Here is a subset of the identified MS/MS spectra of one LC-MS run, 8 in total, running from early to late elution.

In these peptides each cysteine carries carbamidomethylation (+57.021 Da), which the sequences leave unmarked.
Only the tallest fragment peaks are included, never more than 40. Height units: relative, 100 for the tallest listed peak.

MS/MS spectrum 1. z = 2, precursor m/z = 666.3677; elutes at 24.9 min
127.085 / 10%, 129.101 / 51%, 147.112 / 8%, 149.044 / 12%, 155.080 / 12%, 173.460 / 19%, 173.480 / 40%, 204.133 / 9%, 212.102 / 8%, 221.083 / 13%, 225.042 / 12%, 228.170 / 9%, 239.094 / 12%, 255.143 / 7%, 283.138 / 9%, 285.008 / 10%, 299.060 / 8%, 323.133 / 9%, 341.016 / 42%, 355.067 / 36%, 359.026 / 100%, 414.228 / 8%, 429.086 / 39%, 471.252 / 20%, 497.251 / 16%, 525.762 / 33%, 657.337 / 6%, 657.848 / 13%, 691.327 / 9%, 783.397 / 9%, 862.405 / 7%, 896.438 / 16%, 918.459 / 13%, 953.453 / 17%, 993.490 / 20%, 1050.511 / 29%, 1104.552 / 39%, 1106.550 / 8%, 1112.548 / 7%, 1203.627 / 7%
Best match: KVSVNLNSGTQGK
ID confidence: 90%
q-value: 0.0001
Peaks accounted for:
127.085 / 10% = ?, 129.101 / 51% = y1-H2O, 147.112 / 8% = y1, 149.044 / 12% = ?, 155.080 / 12% = ?, 173.460 / 19% = ?, 173.480 / 40% = ?, 204.133 / 9% = y2, 212.102 / 8% = ?, 221.083 / 13% = ?, 225.042 / 12% = ?, 228.170 / 9% = b2, 239.094 / 12% = ?, 255.143 / 7% = ?, 283.138 / 9% = ?, 285.008 / 10% = ?, 299.060 / 8% = ?, 323.133 / 9% = ?, 341.016 / 42% = ?, 355.067 / 36% = ?, 359.026 / 100% = ?, 414.228 / 8% = ?, 429.086 / 39% = ?, 471.252 / 20% = ?, 497.251 / 16% = ?, 525.762 / 33% = ?, 657.337 / 6% = ?, 657.848 / 13% = parent-NH3++, 691.327 / 9% = y7, 783.397 / 9% = ?, 862.405 / 7% = ?, 896.438 / 16% = ?, 918.459 / 13% = y9, 953.453 / 17% = ?, 993.490 / 20% = ?, 1050.511 / 29% = ?, 1104.552 / 39% = y11, 1106.550 / 8% = ?, 1112.548 / 7% = ?, 1203.627 / 7% = y12

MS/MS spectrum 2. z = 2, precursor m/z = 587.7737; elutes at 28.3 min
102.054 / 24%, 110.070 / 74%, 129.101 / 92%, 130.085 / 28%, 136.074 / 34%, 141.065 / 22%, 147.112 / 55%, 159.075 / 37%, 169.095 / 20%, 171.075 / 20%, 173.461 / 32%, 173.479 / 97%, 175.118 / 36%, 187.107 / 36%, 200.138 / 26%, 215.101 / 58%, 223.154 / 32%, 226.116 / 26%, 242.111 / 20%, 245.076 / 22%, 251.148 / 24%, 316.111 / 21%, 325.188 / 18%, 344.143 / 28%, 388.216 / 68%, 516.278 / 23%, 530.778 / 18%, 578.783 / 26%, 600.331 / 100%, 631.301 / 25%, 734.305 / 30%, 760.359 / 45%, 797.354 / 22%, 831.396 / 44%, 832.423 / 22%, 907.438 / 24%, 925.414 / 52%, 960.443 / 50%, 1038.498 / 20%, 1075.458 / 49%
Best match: VDEACPQVEK
ID confidence: 99%
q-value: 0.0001
Peaks accounted for:
102.054 / 24% = imm. E, 110.070 / 74% = ?, 129.101 / 92% = y1-H2O, 130.085 / 28% = y1-NH3, 136.074 / 34% = ?, 141.065 / 22% = ?, 147.112 / 55% = y1, 159.075 / 37% = ?, 169.095 / 20% = ?, 171.075 / 20% = ?, 173.461 / 32% = ?, 173.479 / 97% = ?, 175.118 / 36% = ?, 187.107 / 36% = a2, 200.138 / 26% = ?, 215.101 / 58% = b2, 223.154 / 32% = ?, 226.116 / 26% = ?, 242.111 / 20% = ?, 245.076 / 22% = ?, 251.148 / 24% = ?, 316.111 / 21% = internal DEA, 325.188 / 18% = ?, 344.143 / 28% = b3, 388.216 / 68% = ?, 516.278 / 23% = ?, 530.778 / 18% = ?, 578.783 / 26% = ?, 600.331 / 100% = y5, 631.301 / 25% = ?, 734.305 / 30% = ?, 760.359 / 45% = y6, 797.354 / 22% = ?, 831.396 / 44% = y7, 832.423 / 22% = ?, 907.438 / 24% = ?, 925.414 / 52% = ?, 960.443 / 50% = y8, 1038.498 / 20% = ?, 1075.458 / 49% = y9

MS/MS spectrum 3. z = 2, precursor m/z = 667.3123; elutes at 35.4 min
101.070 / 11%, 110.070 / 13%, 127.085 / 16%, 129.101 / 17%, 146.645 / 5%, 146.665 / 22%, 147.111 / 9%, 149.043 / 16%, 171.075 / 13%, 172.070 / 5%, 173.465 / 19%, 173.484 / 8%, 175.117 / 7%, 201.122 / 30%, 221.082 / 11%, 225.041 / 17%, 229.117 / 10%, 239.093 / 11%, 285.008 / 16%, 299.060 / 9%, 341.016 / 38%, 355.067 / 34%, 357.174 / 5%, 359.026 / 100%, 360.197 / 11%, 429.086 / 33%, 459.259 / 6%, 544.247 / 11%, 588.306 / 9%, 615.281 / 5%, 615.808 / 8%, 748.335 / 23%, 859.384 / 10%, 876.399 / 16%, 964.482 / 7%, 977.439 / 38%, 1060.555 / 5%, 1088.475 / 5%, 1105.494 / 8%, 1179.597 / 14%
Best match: DLQTQCEVNAR
ID confidence: 99%
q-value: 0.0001
Peaks accounted for:
101.070 / 11% = imm. Q, 110.070 / 13% = ?, 127.085 / 16% = ?, 129.101 / 17% = ?, 146.645 / 5% = ?, 146.665 / 22% = ?, 147.111 / 9% = ?, 149.043 / 16% = ?, 171.075 / 13% = ?, 172.070 / 5% = ?, 173.465 / 19% = ?, 173.484 / 8% = ?, 175.117 / 7% = y1, 201.122 / 30% = a2, 221.082 / 11% = ?, 225.041 / 17% = ?, 229.117 / 10% = b2, 239.093 / 11% = ?, 285.008 / 16% = ?, 299.060 / 9% = ?, 341.016 / 38% = ?, 355.067 / 34% = ?, 357.174 / 5% = b3, 359.026 / 100% = ?, 360.197 / 11% = y3, 429.086 / 33% = ?, 459.259 / 6% = y4, 544.247 / 11% = y9-H2O++, 588.306 / 9% = y5, 615.281 / 5% = ?, 615.808 / 8% = ?, 748.335 / 23% = y6, 859.384 / 10% = ?, 876.399 / 16% = y7, 964.482 / 7% = ?, 977.439 / 38% = y8, 1060.555 / 5% = ?, 1088.475 / 5% = b9, 1105.494 / 8% = y9, 1179.597 / 14% = ?

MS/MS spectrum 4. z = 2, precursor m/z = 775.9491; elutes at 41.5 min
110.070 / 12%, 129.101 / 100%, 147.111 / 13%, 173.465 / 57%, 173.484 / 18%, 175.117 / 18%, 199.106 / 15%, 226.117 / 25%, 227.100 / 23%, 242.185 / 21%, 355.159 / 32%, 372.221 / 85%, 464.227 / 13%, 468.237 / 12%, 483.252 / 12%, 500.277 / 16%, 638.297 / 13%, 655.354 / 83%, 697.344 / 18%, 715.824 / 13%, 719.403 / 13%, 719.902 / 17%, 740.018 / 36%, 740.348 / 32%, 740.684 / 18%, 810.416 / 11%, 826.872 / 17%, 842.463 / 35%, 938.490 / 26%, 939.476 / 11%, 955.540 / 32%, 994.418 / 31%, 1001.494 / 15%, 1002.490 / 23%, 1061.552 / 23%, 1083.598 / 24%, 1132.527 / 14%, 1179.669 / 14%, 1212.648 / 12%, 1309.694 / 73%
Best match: LKPEQITQIQPQK
ID confidence: 99%
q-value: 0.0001
Peaks accounted for:
110.070 / 12% = ?, 129.101 / 100% = y1-H2O, 147.111 / 13% = y1, 173.465 / 57% = ?, 173.484 / 18% = ?, 175.117 / 18% = ?, 199.106 / 15% = internal PE-CO, 226.117 / 25% = internal QP, 227.100 / 23% = internal PE, 242.185 / 21% = b2, 355.159 / 32% = internal PEQ, 372.221 / 85% = y3, 464.227 / 13% = ?, 468.237 / 12% = ?, 483.252 / 12% = y4-NH3, 500.277 / 16% = y4, 638.297 / 13% = ?, 655.354 / 83% = y11++, 697.344 / 18% = internal PEQITQ, 715.824 / 13% = ?, 719.403 / 13% = y12++, 719.902 / 17% = y12++ M+1, 740.018 / 36% = ?, 740.348 / 32% = ?, 740.684 / 18% = ?, 810.416 / 11% = ?, 826.872 / 17% = ?, 842.463 / 35% = y7, 938.490 / 26% = ?, 939.476 / 11% = ?, 955.540 / 32% = y8, 994.418 / 31% = ?, 1001.494 / 15% = ?, 1002.490 / 23% = ?, 1061.552 / 23% = ?, 1083.598 / 24% = y9, 1132.527 / 14% = ?, 1179.669 / 14% = b10, 1212.648 / 12% = y10, 1309.694 / 73% = y11

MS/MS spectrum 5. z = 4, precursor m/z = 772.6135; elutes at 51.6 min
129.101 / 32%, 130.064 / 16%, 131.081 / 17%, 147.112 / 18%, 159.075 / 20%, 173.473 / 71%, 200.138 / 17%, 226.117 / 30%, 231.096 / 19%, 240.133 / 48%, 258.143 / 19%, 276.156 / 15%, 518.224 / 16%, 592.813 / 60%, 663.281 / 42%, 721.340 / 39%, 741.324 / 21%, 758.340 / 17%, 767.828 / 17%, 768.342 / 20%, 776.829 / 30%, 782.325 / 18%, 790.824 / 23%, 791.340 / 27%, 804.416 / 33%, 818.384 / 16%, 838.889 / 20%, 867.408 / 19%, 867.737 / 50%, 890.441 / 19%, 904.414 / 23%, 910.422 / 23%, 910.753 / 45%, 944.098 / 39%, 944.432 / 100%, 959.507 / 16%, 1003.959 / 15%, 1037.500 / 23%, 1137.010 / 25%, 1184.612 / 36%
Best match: ASVTEVEVHEAQMSGDQTELKENAVEEK
ID confidence: 90%
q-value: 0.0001
Peaks accounted for:
129.101 / 32% = y1-H2O, 130.064 / 16% = ?, 131.081 / 17% = a2, 147.112 / 18% = y1, 159.075 / 20% = b2, 173.473 / 71% = ?, 200.138 / 17% = ?, 226.117 / 30% = ?, 231.096 / 19% = ?, 240.133 / 48% = b3-H2O, 258.143 / 19% = b3, 276.156 / 15% = y2, 518.224 / 16% = ?, 592.813 / 60% = ?, 663.281 / 42% = ?, 721.340 / 39% = ?, 741.324 / 21% = b14-NH3++, 758.340 / 17% = y20+++, 767.828 / 17% = ?, 768.342 / 20% = parent-NH3++++, 776.829 / 30% = ?, 782.325 / 18% = ?, 790.824 / 23% = ?, 791.340 / 27% = ?, 804.416 / 33% = ?, 818.384 / 16% = y7, 838.889 / 20% = y15++, 867.408 / 19% = y23+++, 867.737 / 50% = y23+++ M+1, 890.441 / 19% = ?, 904.414 / 23% = y16++, 910.422 / 23% = y24+++, 910.753 / 45% = y24+++ M+1, 944.098 / 39% = y25+++, 944.432 / 100% = y25+++ M+1, 959.507 / 16% = ?, 1003.959 / 15% = y18++, 1037.500 / 23% = ?, 1137.010 / 25% = y20++, 1184.612 / 36% = ?

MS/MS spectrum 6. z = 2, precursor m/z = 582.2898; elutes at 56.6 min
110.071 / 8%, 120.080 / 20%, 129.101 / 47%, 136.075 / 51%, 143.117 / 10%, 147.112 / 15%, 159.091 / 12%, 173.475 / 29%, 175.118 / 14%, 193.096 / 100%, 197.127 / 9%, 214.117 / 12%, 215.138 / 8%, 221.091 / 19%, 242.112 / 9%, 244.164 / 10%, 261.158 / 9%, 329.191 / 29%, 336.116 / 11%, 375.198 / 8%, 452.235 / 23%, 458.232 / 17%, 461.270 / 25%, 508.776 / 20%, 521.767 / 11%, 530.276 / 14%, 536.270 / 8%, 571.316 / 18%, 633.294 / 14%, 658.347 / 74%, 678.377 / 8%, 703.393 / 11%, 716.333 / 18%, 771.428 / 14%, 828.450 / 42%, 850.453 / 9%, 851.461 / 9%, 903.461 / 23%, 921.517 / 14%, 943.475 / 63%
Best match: GYDGLSLEGPR
ID confidence: 99%
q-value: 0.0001
Peaks accounted for:
110.071 / 8% = ?, 120.080 / 20% = ?, 129.101 / 47% = ?, 136.075 / 51% = imm. Y, 143.117 / 10% = ?, 147.112 / 15% = ?, 159.091 / 12% = ?, 173.475 / 29% = ?, 175.118 / 14% = y1, 193.096 / 100% = a2, 197.127 / 9% = ?, 214.117 / 12% = ?, 215.138 / 8% = ?, 221.091 / 19% = b2, 242.112 / 9% = ?, 244.164 / 10% = ?, 261.158 / 9% = ?, 329.191 / 29% = y3, 336.116 / 11% = b3, 375.198 / 8% = ?, 452.235 / 23% = ?, 458.232 / 17% = y4, 461.270 / 25% = ?, 508.776 / 20% = ?, 521.767 / 11% = ?, 530.276 / 14% = ?, 536.270 / 8% = ?, 571.316 / 18% = y5, 633.294 / 14% = ?, 658.347 / 74% = y6, 678.377 / 8% = ?, 703.393 / 11% = ?, 716.333 / 18% = ?, 771.428 / 14% = y7, 828.450 / 42% = y8, 850.453 / 9% = ?, 851.461 / 9% = ?, 903.461 / 23% = ?, 921.517 / 14% = ?, 943.475 / 63% = y9

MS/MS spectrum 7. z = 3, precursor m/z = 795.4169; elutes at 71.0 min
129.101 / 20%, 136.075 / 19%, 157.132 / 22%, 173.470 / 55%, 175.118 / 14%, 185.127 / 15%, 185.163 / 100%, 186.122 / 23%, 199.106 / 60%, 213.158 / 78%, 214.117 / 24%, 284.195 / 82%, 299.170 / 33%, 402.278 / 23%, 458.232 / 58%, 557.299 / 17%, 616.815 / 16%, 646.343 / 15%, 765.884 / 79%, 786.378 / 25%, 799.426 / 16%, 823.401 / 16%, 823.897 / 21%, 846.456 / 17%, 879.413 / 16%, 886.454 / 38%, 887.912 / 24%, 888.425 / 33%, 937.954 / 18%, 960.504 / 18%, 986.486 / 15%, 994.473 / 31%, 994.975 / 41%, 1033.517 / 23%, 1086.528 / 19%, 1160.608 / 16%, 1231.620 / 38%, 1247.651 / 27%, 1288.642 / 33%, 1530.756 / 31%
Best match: VIAINVEDPDASSLNSIEDVRK
ID confidence: 99%
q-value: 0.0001
Peaks accounted for:
129.101 / 20% = y1-H2O, 136.075 / 19% = ?, 157.132 / 22% = internal IA-CO, 173.470 / 55% = ?, 175.118 / 14% = ?, 185.127 / 15% = internal IA, 185.163 / 100% = a2, 186.122 / 23% = internal NV-CO, 199.106 / 60% = ?, 213.158 / 78% = b2, 214.117 / 24% = internal NV, 284.195 / 82% = b3, 299.170 / 33% = internal AIN, 402.278 / 23% = y3, 458.232 / 58% = ?, 557.299 / 17% = ?, 616.815 / 16% = ?, 646.343 / 15% = y5, 765.884 / 79% = y14++, 786.378 / 25% = ?, 799.426 / 16% = ?, 823.401 / 16% = y15++, 823.897 / 21% = y15++ M+1, 846.456 / 17% = y7, 879.413 / 16% = y16-NH3++, 886.454 / 38% = ?, 887.912 / 24% = y16++, 888.425 / 33% = ?, 937.954 / 18% = ?, 960.504 / 18% = y8, 986.486 / 15% = ?, 994.473 / 31% = y18++, 994.975 / 41% = y18++ M+1, 1033.517 / 23% = ?, 1086.528 / 19% = y20++, 1160.608 / 16% = y10, 1231.620 / 38% = ?, 1247.651 / 27% = y11, 1288.642 / 33% = ?, 1530.756 / 31% = y14
Further peaks fit a co-eluting peptide: DGQGPTFSELVGPER [z=2] - 175.118 y1, 458.232 y4, 557.299 y5, 799.426 y7, 886.454 y8, 1033.517 y9, 1231.620 y11, 1288.642 y12

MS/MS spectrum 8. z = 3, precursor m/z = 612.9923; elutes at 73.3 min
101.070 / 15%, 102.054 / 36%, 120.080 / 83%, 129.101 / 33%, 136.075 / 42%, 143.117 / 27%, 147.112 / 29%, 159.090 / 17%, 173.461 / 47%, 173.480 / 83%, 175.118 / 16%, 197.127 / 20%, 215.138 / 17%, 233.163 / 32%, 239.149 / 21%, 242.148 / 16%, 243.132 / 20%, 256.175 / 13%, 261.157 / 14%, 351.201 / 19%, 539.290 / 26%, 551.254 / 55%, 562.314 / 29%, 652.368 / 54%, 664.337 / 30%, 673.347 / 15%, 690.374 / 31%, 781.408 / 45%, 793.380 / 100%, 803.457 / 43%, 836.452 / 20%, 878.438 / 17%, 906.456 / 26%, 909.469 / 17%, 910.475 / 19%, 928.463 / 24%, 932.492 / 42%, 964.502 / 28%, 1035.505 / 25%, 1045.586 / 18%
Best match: VRPGELEQFESTIGFK
ID confidence: 90%
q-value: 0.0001
Peaks accounted for:
101.070 / 15% = imm. Q, 102.054 / 36% = imm. E, 120.080 / 83% = b2-NH3++, 129.101 / 33% = y1-H2O, 136.075 / 42% = ?, 143.117 / 27% = ?, 147.112 / 29% = y1, 159.090 / 17% = ?, 173.461 / 47% = ?, 173.480 / 83% = ?, 175.118 / 16% = ?, 197.127 / 20% = ?, 215.138 / 17% = ?, 233.163 / 32% = ?, 239.149 / 21% = b2-NH3, 242.148 / 16% = ?, 243.132 / 20% = ?, 256.175 / 13% = b2, 261.157 / 14% = ?, 351.201 / 19% = y3, 539.290 / 26% = b5, 551.254 / 55% = ?, 562.314 / 29% = ?, 652.368 / 54% = b6, 664.337 / 30% = ?, 673.347 / 15% = ?, 690.374 / 31% = ?, 781.408 / 45% = b7, 793.380 / 100% = ?, 803.457 / 43% = ?, 836.452 / 20% = ?, 878.438 / 17% = ?, 906.456 / 26% = ?, 909.469 / 17% = b8, 910.475 / 19% = y8-H2O, 928.463 / 24% = y8, 932.492 / 42% = ?, 964.502 / 28% = ?, 1035.505 / 25% = ?, 1045.586 / 18% = ?

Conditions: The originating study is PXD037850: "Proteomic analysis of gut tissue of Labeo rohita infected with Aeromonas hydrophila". Species: Labeo rohita. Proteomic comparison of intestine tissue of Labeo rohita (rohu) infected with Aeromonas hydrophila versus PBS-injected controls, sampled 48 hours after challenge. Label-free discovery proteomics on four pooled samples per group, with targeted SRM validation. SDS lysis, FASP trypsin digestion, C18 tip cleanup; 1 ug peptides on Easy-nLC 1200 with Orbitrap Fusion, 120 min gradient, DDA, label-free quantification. Sample details: material: intestine tissue; treatment: vehicle (PBS injection); time: 48 hours post infection. Proteins were subjected to digestion with trypsin. Instrument: Orbitrap Fusion, HCD.